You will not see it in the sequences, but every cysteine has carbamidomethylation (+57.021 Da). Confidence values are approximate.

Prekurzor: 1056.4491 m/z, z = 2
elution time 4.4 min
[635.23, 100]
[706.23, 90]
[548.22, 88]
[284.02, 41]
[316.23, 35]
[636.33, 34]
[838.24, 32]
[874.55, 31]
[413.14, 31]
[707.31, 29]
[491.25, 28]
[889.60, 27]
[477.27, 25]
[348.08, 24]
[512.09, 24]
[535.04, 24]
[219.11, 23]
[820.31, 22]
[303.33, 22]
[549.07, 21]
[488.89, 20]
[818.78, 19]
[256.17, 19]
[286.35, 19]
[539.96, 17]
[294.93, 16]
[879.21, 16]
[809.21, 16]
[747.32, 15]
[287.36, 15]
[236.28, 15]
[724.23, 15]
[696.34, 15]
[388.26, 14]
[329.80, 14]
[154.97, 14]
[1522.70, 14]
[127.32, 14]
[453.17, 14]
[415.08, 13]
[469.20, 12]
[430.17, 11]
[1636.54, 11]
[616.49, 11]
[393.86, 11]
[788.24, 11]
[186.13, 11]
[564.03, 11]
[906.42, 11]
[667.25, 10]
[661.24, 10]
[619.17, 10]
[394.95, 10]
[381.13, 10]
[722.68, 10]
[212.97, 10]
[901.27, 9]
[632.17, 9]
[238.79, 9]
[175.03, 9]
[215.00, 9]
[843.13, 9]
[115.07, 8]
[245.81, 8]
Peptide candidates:
- M(ox)AEEGGGGQGDGGSSLASGSTQR, 90%
Modifications: oxidation on M1; Chemical formula: C79H130N28O38S; Bond coverage: 10 of 22; Residues whose order the peaks leave open: M1-A2, G5-S14, S15-L16, S20-T21
Interpreted peaks:
[635.23, 100] "y6"
[706.23, 90] "y7"
[548.22, 88] "y5"
[284.02, 41] "?"
[316.23, 35] "?"
[636.33, 34] "y6+i"
[838.24, 32] "?"
[874.55, 31] "?"
[413.14, 31] "?"
[707.31, 29] "y7+i"
[491.25, 28] "y4"
[889.60, 27] "?"
[477.27, 25] "b4"
[348.08, 24] "b3"
[512.09, 24] "?"
[535.04, 24] "?"
[219.11, 23] "b2"
[820.31, 22] "?"
[303.33, 22] "y2"
[549.07, 21] "y5+i"
[488.89, 20] "?"
[818.78, 19] "?"
[256.17, 19] "?"
[286.35, 19] "?"
[539.96, 17] "?"
[294.93, 16] "?"
[879.21, 16] "?"
[809.21, 16] "?"
[747.32, 15] "?"
[287.36, 15] "?"
[236.28, 15] "?"
[724.23, 15] "?"
[696.34, 15] "?"
[388.26, 14] "?"
[329.80, 14] "?"
[154.97, 14] "?"
[1522.70, 14] "?"
[127.32, 14] "?"
[453.17, 14] "?"
[415.08, 13] "?"
[469.20, 12] "?"
[430.17, 11] "?"
[1636.54, 11] "?"
[616.49, 11] "?"
[393.86, 11] "?"
[788.24, 11] "?"
[186.13, 11] "?"
[564.03, 11] "?"
[906.42, 11] "y9"
[667.25, 10] "?"
[661.24, 10] "?"
[619.17, 10] "?"
[394.95, 10] "?"
[381.13, 10] "?"
[722.68, 10] "?"
[212.97, 10] "?"
[901.27, 9] "?"
[632.17, 9] "?"
[238.79, 9] "?"
[175.03, 9] "y1"
[215.00, 9] "?"
[843.13, 9] "?"
[115.07, 8] "?"
[245.81, 8] "?"

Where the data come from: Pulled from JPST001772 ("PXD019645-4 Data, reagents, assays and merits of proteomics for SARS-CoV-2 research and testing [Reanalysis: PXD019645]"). Protease used: trypsin. The instrument used was Orbitrap Fusion Lumos. MS2 resolution: low (0.5 m/z tolerance).